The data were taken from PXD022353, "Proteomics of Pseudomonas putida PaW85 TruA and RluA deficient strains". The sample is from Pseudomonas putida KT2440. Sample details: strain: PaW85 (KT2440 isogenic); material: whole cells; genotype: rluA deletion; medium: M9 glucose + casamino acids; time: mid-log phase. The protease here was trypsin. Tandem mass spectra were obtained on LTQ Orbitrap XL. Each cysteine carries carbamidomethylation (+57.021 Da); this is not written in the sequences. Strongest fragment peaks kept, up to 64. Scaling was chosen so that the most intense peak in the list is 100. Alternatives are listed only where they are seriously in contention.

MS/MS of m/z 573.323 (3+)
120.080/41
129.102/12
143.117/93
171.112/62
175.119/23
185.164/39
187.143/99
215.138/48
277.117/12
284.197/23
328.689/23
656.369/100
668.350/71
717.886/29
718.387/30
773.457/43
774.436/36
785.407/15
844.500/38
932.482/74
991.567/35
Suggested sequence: AVIVSEQFAGLNSVKR [more likely than not]; or AVLVSEQFAGLNSVKR [less likely]
Precursor neutral mass: 1716.947 Da
Ions assigned (first sequence):
immonium F: 120.080
a(2): 143.117
b(2): 171.112
y(1): 175.119
b(3): 284.197
y(12)^2: 668.350
y(13)^2: 717.886
y(13)^2 iso1: 718.387
y(7): 773.457
y(14)^2: 774.436
y(8): 844.500
y(9): 991.567